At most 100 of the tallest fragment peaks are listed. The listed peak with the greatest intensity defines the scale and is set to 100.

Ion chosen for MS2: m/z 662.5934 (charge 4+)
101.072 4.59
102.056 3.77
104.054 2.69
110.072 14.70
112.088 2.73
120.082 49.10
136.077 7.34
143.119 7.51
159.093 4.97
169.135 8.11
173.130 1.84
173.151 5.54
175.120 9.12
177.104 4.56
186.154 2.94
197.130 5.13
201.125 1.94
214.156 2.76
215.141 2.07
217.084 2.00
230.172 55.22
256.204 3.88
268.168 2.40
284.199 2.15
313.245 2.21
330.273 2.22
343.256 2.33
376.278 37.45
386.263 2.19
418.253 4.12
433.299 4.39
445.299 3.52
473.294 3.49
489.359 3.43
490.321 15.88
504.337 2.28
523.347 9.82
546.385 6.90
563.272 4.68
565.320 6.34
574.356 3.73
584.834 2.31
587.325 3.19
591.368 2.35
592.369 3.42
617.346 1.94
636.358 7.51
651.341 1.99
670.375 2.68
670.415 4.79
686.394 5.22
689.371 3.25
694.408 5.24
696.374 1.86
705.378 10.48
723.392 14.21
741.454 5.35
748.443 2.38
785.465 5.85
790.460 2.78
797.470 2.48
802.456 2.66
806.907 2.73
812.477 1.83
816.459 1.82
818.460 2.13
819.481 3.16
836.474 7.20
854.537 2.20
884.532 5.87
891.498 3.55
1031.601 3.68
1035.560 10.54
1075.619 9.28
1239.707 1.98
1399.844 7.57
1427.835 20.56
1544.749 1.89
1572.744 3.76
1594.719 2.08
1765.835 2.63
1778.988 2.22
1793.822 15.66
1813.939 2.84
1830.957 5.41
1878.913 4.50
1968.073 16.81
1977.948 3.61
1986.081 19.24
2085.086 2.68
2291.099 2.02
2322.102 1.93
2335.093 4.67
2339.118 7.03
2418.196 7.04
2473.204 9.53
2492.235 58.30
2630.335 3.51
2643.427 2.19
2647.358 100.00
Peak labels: 2647.358 p; 230.172 cleaved tag; 120.082 imm(F); 376.278 y1; 1793.822 b11; 1035.560 b5; 523.347 y2; 636.358 internal-K[TMT6plex]DY; 136.077 imm(Y); 741.454 y4; 670.415 y3; 563.272 b3; 101.072 imm(Q); 1977.948 b13; 806.907 y11(2+); 104.054 imm(M); 2085.086 y13; 1765.835 a11; 854.537 y5; 1594.719 b9; 651.341 y9-NH3(2+)
Putative peptide: [TMT6plex]-MSDK[TMT6plex]DYMNEAQLAFFK[TMT6plex] + a sodium ion in place of a proton (+21.982 Da) (site open)
Match confidence: fairly confident, 90%
Alternative assignments: none in contention

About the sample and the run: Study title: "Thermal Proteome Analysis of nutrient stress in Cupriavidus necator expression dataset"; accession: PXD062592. Sampled organism(s): Cupriavidus necator H16. Recorded for this sample: strain: H16; material: cells. Proteolytic enzyme: trypsin. Which instrument? Q Exactive. The software merged each recognised isotope cluster into one peak at charge 1.